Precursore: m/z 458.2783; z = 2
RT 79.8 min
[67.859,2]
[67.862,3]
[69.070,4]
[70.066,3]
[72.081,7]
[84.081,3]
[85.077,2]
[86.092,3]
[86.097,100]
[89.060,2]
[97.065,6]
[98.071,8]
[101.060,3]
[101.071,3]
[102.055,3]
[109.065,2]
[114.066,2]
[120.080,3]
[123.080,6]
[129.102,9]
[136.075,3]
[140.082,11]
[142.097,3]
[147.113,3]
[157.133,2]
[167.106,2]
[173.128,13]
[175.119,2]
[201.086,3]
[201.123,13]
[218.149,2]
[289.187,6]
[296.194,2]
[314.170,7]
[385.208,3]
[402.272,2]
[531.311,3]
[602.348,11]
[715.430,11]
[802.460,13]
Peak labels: 147.11 is y1 +K | 218.15 is y2 +A | 289.19 is y3 +A | 402.27 is y4 +I | 531.31 is y5 +E | 602.35 is y6 +A | 715.43 is y7 +L | 802.46 is y8 +S | 201.12 is b2 +IS | 129.10 is y1-H2O | 296.19 is b3-H2O | 173.13 is a2 | 201.09 is int AE | 314.17 is int LAE | 385.21 is int AEIA | 84.08 is immonium K-NH3 | 86.10 is immonium L/I | 102.06 is immonium E
Suggested sequence: ISLAEIAAK
Estimated confidence: very strong, 99%
Mods: none; Formula: C41H74N10O13; Explained intensity: 72%; From protein: Uncharacterized protein (CHLRE_06g275650v5, A8HVA6); Protein positions: 373-381; Taxon: Chlamydomonas reinhardtii

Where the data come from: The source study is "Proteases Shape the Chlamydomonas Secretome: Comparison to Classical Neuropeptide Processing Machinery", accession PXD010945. The sample analysed here came from Chlamydomonas reinhardtii. Recorded for this sample: material: soluble secretome of mating gametes; extract: SDS-PAGE gel slice, tryptic digest. Proteolytic enzyme: trypsin. Measurements were performed with Orbitrap Fusion as the instrument.